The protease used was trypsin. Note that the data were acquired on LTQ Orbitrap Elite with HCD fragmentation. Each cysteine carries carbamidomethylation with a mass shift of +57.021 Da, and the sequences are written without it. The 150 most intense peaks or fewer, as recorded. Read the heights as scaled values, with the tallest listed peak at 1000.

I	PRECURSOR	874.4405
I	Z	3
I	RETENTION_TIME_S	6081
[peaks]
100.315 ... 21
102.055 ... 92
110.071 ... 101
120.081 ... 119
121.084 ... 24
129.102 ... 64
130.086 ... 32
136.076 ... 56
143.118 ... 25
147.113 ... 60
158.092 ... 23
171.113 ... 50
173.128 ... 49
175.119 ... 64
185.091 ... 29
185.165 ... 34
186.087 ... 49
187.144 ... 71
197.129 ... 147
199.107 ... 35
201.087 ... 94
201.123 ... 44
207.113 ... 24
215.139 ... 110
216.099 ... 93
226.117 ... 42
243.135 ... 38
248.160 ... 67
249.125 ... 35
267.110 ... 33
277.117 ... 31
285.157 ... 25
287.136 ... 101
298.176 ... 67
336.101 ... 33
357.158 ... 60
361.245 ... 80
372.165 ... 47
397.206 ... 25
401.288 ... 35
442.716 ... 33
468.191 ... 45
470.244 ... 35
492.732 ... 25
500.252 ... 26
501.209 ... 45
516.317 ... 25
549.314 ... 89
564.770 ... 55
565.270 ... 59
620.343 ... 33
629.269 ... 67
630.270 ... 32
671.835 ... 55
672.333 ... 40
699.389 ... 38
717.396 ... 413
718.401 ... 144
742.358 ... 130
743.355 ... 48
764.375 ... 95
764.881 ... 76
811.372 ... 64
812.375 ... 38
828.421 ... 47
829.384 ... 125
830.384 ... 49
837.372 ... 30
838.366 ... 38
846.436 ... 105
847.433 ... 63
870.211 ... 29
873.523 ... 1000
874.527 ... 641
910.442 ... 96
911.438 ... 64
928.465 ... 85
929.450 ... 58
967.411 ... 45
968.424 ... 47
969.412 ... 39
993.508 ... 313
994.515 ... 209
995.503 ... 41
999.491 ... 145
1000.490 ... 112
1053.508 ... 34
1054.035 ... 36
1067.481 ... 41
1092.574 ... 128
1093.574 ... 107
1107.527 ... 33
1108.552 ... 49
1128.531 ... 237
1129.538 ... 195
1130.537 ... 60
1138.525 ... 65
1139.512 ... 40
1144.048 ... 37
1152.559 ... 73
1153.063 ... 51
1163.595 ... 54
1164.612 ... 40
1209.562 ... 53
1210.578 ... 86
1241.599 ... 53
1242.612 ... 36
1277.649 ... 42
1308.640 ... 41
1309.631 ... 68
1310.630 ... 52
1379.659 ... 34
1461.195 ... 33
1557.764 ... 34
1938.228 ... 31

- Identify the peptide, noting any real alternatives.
  AYHEQLSVADITNSVFEPAGMLTK (90%)

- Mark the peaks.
  102.055	imm E
110.071	imm H
120.081	imm F
121.084	imm F M+1
129.102	y1-H2O
130.086	y1-NH3
136.076	imm Y
143.118	int. VA-CO
147.113	y1
171.113	int. VA
173.128	int. LS-CO
187.144	int. IT-CO
197.129	int. IT-H2O
201.123	int. LS
207.113	a2
215.139	int. IT
216.099	int. TN
226.117	int. PAG
248.160	y2
249.125	int. FE-CO
267.110	int. HE
277.117	int. FE
357.158	int. PAGM
361.245	y3
372.165	b3
470.244	int. PAGML
500.252	b9^2
501.209	b4
549.314	y5
620.343	y6
629.269	b5
630.270	b5 M+1
699.389	y7-H2O
717.396	y7
718.401	y7 M+1
742.358	b6
743.355	b6 M+1
811.372	b7-H2O
812.375	b7-H2O M+1
828.421	y8-H2O
829.384	b7
830.384	b7 M+1
846.436	y8
847.433	y8 M+1
910.442	b8-H2O
911.438	b8-H2O M+1
928.465	b8
993.508	y9
994.515	y9 M+1
999.491	b9
1000.490	b9 M+1
1092.574	y10
1093.574	y10 M+1
1210.578	b11-NH3